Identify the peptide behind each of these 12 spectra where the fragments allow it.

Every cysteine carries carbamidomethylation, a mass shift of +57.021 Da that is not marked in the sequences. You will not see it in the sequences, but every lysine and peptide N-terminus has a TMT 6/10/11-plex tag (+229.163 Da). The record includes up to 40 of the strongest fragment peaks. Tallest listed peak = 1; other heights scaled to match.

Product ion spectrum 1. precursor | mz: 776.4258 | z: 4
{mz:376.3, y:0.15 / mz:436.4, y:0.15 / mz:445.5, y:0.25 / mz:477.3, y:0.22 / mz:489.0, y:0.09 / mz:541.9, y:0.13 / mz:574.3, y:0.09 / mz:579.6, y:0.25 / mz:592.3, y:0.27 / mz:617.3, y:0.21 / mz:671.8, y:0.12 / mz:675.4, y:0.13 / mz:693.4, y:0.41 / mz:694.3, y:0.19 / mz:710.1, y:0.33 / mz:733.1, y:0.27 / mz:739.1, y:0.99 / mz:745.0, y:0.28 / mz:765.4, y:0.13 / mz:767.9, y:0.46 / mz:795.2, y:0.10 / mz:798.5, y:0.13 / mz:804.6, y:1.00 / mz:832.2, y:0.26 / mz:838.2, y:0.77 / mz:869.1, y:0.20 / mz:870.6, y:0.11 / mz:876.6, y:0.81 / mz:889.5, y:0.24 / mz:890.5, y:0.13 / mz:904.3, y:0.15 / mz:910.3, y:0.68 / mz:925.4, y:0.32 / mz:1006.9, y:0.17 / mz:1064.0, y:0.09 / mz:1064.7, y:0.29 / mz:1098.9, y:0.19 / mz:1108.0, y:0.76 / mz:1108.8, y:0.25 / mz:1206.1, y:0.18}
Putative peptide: HIEN[Deamidated]GQGDKIAIIYDSPVTDTK
Confidence: 0.80
Annotated peaks: y1 +K (376.3), y2 +T (477.3), y3 +D (592.3), y4 +T (693.4), y6 +PV (889.5), y6²⁺ (445.5), y7²⁺ +S (489.0), b12³⁺ (579.6), b13²⁺ +I (925.4), b13³⁺ (617.3), b14²⁺ +Y (1006.9), b15²⁺ +D (1064.0), b15³⁺ (710.1), b16²⁺ +S (1108.0), b16³⁺ (739.1), b18²⁺ +PV (1206.1), b18³⁺ (804.6), b19³⁺ +T (838.2), b20³⁺ +D (876.6), y3-H2O (574.3), y4 13C (694.3), y6 13C (890.5)

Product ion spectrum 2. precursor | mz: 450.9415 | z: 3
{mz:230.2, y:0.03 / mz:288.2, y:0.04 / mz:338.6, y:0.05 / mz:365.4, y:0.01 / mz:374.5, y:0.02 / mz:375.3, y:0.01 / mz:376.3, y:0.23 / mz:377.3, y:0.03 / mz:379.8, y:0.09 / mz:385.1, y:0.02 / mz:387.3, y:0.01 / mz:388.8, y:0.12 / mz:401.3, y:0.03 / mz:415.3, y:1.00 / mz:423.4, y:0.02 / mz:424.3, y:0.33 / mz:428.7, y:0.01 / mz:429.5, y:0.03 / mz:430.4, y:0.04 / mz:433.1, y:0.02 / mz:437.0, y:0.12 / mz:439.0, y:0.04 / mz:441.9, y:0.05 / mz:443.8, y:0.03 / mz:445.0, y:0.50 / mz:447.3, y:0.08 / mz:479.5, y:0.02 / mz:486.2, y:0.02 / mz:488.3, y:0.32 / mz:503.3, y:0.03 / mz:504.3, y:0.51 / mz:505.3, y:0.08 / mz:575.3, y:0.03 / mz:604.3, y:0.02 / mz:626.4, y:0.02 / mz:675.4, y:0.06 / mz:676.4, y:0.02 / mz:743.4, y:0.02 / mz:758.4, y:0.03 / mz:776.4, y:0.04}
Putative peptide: NFLATAGAK
Confidence: 0.99
Annotated peaks: y1 +K (376.3), y2 +A (447.3), y3 +G (504.3), y4 +A (575.3), y4²⁺ (288.2), b3 +NFL (604.3), b4 +A (675.4), b5 +T (776.4), b5²⁺ (388.8), b6²⁺ +A (424.3), b8²⁺ +GA (488.3), y2-NH3 (430.4), b5-H2O (758.4), b5-H2O²⁺ (379.8), b6-H2O²⁺ (415.3), b7-H2O²⁺ (443.8), precursor-H2O³⁺ (445.0), y1 13C (377.3), y3 13C (505.3)

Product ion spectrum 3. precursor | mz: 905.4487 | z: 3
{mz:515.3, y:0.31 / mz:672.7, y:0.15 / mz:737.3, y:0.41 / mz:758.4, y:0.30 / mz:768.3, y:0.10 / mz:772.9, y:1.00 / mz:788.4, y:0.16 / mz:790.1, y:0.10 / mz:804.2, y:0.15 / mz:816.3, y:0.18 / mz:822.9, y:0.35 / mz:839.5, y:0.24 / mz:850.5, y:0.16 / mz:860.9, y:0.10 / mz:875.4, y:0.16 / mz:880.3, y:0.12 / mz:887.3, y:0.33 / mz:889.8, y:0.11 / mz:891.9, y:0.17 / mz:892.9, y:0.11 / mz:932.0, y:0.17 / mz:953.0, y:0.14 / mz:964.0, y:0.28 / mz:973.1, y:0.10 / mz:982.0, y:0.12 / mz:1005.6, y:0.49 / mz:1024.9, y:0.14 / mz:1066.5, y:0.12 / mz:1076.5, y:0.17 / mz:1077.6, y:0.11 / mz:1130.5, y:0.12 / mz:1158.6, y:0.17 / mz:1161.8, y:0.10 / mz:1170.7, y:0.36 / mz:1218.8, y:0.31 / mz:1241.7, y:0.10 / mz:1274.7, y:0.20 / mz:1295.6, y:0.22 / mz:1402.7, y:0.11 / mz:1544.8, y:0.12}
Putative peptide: QCPIM[Oxidation]DPAWEAPEGVPIDAIIF
Confidence: 0.90
Annotated peaks: y7 (788.4), y8 +V (887.3), y11 +PEG (1170.7), y12 +A (1241.7), b5 (875.4), b8 +DPA (1158.6), b10²⁺ +WE (737.3), b11 +A (1544.8), b11²⁺ (772.9), b15²⁺ (964.0), b20²⁺ (1218.8), a8 (1130.5)

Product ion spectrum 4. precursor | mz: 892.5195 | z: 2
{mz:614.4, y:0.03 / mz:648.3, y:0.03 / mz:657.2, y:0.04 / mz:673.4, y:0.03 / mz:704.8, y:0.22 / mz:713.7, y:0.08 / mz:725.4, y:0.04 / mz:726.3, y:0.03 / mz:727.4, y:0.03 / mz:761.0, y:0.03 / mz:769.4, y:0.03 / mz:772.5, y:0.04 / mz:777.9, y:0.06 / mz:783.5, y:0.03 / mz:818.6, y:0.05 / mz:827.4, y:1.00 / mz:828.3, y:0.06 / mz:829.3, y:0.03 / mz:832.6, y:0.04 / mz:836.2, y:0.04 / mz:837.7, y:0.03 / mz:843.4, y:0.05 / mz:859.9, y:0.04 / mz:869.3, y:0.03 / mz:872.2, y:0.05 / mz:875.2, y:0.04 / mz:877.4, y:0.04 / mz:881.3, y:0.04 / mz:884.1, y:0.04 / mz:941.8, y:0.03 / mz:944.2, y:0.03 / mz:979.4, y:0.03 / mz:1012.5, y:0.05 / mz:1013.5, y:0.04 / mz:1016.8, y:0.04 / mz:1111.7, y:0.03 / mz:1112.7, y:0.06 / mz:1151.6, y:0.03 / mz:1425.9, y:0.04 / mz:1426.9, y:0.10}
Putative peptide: VEPAVSSIVNSIQVL
Confidence: 0.85
Annotated peaks: y6 (673.4), y7 +V (772.5), b5 (725.4), b8 +SSI (1012.5), b9 +V (1111.7), b12 +NSI (1425.9)

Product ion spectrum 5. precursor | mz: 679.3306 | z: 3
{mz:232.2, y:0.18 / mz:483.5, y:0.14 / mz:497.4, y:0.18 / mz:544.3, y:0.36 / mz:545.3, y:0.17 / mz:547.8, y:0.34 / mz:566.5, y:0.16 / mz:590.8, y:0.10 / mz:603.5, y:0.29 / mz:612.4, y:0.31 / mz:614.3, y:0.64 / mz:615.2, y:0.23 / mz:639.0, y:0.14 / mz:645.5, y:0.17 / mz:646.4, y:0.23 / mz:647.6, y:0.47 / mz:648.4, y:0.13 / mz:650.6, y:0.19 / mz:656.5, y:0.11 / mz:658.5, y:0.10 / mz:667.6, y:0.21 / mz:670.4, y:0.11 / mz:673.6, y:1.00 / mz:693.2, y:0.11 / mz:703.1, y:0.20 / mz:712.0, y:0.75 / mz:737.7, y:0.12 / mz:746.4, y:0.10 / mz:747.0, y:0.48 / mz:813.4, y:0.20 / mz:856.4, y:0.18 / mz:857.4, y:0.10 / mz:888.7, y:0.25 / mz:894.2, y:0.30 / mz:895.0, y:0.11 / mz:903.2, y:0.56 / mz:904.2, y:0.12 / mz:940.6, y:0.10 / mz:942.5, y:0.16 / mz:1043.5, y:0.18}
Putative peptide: NWYYHTEAQPGLDGR
Confidence: 0.99
Annotated peaks: y2 +GR (232.2), y6 (614.3), y8 +AQ (813.4), y9 +E (942.5), y10 +T (1043.5), y11²⁺ +H (590.8), b3 +NWY (693.2), b4 +Y (856.4), b5²⁺ +H (497.4), b6²⁺ +T (547.8), b7²⁺ +E (612.4), b8²⁺ +A (647.6), b9²⁺ +Q (712.0), b13²⁺ (903.2), b7-H2O²⁺ (603.5), b8-H2O²⁺ (639.0), precursor-H2O³⁺ (673.6), y6 13C (615.2), b4 13C (857.4)

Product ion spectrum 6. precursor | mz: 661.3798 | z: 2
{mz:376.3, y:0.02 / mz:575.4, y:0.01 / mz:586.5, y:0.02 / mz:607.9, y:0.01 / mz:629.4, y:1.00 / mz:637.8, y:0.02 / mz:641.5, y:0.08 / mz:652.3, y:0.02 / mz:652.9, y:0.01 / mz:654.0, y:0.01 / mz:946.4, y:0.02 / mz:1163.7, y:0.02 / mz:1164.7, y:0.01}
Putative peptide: GLAM[Oxidation]EQAK
Confidence: 0.55
Annotated peaks: y1 +K (376.3), y3 +QA (575.4), b7 (946.4), precursor-H2O²⁺ (652.3)

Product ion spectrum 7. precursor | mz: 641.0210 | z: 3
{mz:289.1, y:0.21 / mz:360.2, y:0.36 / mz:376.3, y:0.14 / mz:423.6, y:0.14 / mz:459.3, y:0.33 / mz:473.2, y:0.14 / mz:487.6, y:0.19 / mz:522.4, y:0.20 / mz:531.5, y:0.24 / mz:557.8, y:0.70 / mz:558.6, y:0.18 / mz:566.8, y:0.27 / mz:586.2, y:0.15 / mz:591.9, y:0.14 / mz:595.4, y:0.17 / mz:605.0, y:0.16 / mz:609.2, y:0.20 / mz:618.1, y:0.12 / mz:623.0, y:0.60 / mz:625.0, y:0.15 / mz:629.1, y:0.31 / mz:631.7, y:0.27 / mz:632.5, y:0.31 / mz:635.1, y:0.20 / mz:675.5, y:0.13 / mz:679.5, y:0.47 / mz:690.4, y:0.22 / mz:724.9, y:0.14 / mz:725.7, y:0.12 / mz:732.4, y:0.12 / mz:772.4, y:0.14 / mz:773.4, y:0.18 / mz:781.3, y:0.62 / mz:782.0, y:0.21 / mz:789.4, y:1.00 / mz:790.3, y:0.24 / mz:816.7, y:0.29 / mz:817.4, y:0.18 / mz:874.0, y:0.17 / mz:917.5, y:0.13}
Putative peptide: TFIVVGAGSAGCVLANR
Confidence: 0.90
Annotated peaks: y2 +NR (289.1), y3 +A (360.2), y4 +L (473.2), y6 +CV (732.4), y7 +G (789.4), b4 (690.4), b7 +VGA (917.5), b7²⁺ (459.3), b9²⁺ +GS (531.5), b11²⁺ +AG (595.4), b12²⁺ +C (675.5), b13²⁺ +V (724.9), b14²⁺ +L (781.3), b15²⁺ +A (817.4), b16²⁺ +N (874.0), b9-H2O²⁺ (522.4), b10-H2O²⁺ or y12-H2O²⁺ (557.8), y12²⁺ or b10²⁺ (566.8), precursor-H2O³⁺ (635.1), y7 13C (790.3)

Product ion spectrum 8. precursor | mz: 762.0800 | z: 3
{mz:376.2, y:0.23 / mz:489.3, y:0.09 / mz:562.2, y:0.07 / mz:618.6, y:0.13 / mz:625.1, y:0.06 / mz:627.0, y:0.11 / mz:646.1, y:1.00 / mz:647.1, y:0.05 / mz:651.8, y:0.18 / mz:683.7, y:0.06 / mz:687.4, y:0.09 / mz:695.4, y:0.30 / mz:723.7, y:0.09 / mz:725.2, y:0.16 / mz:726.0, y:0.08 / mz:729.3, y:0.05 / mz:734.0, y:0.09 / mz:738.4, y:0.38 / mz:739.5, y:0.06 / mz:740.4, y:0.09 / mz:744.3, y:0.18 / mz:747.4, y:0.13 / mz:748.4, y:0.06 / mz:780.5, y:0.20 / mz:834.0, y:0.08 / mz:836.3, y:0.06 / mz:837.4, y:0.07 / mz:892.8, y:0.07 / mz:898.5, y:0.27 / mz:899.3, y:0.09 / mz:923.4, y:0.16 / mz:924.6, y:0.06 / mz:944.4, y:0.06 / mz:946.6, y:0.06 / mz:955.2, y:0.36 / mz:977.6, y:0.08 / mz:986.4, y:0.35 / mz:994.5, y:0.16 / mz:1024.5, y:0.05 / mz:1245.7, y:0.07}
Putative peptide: FSSGETSVVELTAEELK
Confidence: 0.90
Annotated peaks: y1 +K (376.2), y2 +L (489.3), y4 +EE (747.4), y11²⁺ (723.7), b8 (1024.5), b9²⁺ +V (562.2), b10²⁺ +E (627.0), b11²⁺ +L (683.7), b12²⁺ +T (734.0), b14²⁺ +AE (834.0), b15²⁺ +E (898.5), b16²⁺ +L (955.2), y4-H2O (729.3), b12-H2O²⁺ (725.2), y4 13C (748.4)

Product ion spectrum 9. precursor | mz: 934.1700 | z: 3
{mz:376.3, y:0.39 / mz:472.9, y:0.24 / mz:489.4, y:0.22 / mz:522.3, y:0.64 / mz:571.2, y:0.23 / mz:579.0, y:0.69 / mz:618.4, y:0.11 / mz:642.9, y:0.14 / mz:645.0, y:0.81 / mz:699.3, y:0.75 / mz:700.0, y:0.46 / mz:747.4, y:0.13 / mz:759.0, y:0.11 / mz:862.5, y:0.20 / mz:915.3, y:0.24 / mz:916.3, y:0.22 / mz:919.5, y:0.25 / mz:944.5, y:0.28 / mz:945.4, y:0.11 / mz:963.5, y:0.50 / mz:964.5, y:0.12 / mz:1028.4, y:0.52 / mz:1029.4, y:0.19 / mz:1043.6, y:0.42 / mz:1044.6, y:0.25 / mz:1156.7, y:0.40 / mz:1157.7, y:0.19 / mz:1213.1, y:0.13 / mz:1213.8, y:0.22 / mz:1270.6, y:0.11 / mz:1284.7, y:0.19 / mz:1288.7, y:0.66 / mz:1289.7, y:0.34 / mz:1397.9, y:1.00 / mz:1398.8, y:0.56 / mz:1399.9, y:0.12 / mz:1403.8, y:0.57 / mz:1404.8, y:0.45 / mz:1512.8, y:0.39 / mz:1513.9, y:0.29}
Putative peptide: NLNPFEVLQIDPEVTDEEIK
Confidence: 0.99
Annotated peaks: y1 +K (376.3), y2 +I (489.4), y3 +E (618.4), y4 +E (747.4), y5 +D (862.5), y6 +T (963.5), y9 +PEV (1288.7), y9²⁺ (645.0), y10 +D (1403.8), y11²⁺ +I (759.0), b3 +NLN (571.2), b6 +PFE (944.5), b6²⁺ (472.9), b7 +V (1043.6), b7²⁺ (522.3), b8²⁺ +L (579.0), b9 +Q (1284.7), b9²⁺ (642.9), b10 +I (1397.9), b10²⁺ (699.3), b11 +D (1512.8), b14²⁺ +PEV (919.5), b19²⁺ (1213.1), y9-H2O (1270.6), b8 or b18²⁺ (1156.7), b6 13C (945.4), y6 13C (964.5), y9 13C (1289.7), b10 13C (1398.8), y10 13C (1404.8), b11 13C (1513.9)

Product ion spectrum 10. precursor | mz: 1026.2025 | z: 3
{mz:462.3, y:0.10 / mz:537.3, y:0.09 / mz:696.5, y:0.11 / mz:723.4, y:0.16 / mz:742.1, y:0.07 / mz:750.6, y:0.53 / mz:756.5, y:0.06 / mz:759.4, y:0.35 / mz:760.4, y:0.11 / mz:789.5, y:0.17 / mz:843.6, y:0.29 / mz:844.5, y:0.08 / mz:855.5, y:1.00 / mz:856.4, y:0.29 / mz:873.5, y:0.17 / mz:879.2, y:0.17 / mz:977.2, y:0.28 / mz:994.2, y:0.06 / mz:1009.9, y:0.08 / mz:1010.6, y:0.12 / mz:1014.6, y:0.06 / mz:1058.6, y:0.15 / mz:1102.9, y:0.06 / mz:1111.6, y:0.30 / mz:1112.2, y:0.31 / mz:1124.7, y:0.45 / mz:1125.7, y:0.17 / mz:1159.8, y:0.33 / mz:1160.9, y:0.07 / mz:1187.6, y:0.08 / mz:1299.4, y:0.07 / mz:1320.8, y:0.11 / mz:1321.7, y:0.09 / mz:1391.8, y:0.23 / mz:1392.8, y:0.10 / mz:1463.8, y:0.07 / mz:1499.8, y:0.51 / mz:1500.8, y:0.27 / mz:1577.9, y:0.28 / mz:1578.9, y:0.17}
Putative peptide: LNANNVPATPVAWPSQEGQNPSLSSIR
Confidence: 0.90
Annotated peaks: y4 (462.3), y7 +PSL (759.4), y8 +N (873.5), y10 +GQ (1058.6), y11 +E (1187.6), y14 +PSQ (1499.8), y14²⁺ (750.6), y15²⁺ +W (843.6), y16²⁺ +A (879.2), y18²⁺ +PV (977.2), y21²⁺ +PAT (1111.6), b5 (756.5), b6 +V (855.5), b9 +PAT (1124.7), b11 +PV (1320.8), b12 +A (1391.8), b12²⁺ (696.5), b13 +W (1577.9), b13²⁺ (789.5), b17²⁺ (1009.9), b20²⁺ +GQN (1159.8), b23-H2O²⁺ (1299.4), y7 13C (760.4), b9 13C (1125.7), b11 13C (1321.7), b12 13C (1392.8), y14 13C (1500.8), b13 13C (1578.9)

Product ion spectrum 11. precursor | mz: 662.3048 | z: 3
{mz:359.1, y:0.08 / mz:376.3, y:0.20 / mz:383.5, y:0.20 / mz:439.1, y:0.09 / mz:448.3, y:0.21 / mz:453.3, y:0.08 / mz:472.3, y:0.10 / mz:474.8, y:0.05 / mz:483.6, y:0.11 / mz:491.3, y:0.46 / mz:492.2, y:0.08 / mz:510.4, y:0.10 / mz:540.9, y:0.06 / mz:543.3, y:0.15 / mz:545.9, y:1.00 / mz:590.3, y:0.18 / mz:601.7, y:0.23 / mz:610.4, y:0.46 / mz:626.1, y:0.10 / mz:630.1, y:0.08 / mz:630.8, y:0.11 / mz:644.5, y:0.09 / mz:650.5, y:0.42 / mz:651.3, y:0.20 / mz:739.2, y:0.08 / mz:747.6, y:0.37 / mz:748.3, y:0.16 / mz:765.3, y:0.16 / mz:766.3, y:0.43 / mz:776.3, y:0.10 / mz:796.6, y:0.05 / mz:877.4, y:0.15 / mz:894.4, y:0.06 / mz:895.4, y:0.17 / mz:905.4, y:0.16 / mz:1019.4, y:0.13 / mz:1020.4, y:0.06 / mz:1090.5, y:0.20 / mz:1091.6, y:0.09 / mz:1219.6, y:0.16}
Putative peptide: TCVADENAEN[Deamidated]CDK
Confidence: 0.95
Annotated peaks: y1 +K (376.3), y2 +D (491.3), y3 +C (651.3), y4 +N[Deamidated] (766.3), y5 +E (895.4), y5²⁺ (448.3), y6²⁺ +A (483.6), y7²⁺ +N (540.9), b3 +TCV (590.3), b5 +AD (776.3), b6 +E (905.4), b6²⁺ (453.3), b7 +N (1019.4), b7²⁺ (510.4), b8 +A (1090.5), b8²⁺ (545.9), b9 +E (1219.6), b9²⁺ (610.4), y1-NH3 (359.1), y5-H2O (877.4), y6-H2O²⁺ (474.8), b12-H2O²⁺ (796.6), y11²⁺ or b11²⁺ (747.6), y2 13C (492.2), b7 13C (1020.4), b8 13C (1091.6)

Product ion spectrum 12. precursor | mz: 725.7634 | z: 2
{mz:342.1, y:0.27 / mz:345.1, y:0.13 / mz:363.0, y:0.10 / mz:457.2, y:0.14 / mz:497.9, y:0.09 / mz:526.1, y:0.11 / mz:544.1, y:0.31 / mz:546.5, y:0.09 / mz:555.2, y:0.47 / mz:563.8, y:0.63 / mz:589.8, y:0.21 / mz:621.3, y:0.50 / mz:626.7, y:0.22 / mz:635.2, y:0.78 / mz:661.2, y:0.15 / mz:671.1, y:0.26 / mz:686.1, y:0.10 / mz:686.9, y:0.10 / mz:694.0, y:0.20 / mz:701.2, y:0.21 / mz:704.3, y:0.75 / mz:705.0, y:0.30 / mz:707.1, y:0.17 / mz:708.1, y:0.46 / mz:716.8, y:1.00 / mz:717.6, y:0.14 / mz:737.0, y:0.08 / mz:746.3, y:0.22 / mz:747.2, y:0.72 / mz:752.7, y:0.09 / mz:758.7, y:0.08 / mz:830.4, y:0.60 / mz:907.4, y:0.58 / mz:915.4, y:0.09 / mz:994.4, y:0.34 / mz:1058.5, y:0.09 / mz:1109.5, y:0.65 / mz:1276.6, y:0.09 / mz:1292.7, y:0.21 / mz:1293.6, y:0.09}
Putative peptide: DNCQCSDCY
Confidence: 0.99
Annotated peaks: y2 +CY (342.1), y3 +D (457.2), y4 +S (544.1), y5 +C (704.3), b1 +D (345.1), b4 +NCQ (747.2), b5 +C (907.4), b6 +S (994.4), b7 +D (1109.5), y4-H2O (526.1), precursor-H2O²⁺ (716.8)

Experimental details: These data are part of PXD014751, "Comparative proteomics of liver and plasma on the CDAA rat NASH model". The sample derives from Rattus norvegicus. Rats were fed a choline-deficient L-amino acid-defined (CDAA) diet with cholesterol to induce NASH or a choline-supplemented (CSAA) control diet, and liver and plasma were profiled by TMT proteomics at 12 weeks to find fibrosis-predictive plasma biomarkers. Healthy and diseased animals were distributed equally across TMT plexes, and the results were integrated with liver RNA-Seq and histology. Recorded for this sample: strain: Han Wistar (RjHan:WI); time: 12 weeks on diet; diet: CDAA and CSAA animals mixed in one TMT plex. Proteolytic enzyme: trypsin. Tandem mass spectra were obtained on Orbitrap Fusion Lumos by means of CID fragmentation. Fragment tolerance: 0.5 m/z.